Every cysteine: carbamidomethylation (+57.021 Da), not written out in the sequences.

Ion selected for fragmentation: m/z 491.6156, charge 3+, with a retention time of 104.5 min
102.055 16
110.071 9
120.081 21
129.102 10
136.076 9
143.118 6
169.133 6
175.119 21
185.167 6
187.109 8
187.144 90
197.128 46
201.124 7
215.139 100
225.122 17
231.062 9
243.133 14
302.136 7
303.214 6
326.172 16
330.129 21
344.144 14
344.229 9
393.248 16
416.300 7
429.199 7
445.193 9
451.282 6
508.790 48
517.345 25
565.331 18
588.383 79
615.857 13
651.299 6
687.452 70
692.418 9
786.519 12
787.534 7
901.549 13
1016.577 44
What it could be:
#1 ELTIDDVVATLKR	0.99
PTMs: none; Precursor mass error: +0.2 ppm; Share of listed intensity explained: 69%; Order not shown by the fragments: E1-L2
Interpreted peaks: 175.12 y1 +R | 303.21 y2 +K | 416.30 y3 +L | 517.35 y4 +T | 588.38 y5 +A | 687.45 y6 +V | 344.23 y6 2+ | 786.52 y7 +V | 901.55 y8 +D | 1016.58 y9 +D | 508.79 y9 2+ | 565.33 y10 2+ +I | 615.86 y11 2+ +T | 243.13 b2 +EL | 225.12 b2-H2O | 326.17 b3-H2O | 102.06 a1 | 215.14 a2 | 231.06 int(DD) | 330.13 int(DDV) | 344.14 int(IDD) | 429.20 int(DDVV) | 445.19 int(TIDD)

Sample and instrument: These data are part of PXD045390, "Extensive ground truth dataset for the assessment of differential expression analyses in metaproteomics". The digestion used trypsin. MS instrument: Orbitrap Exploris 480 | fragmentation: HCD.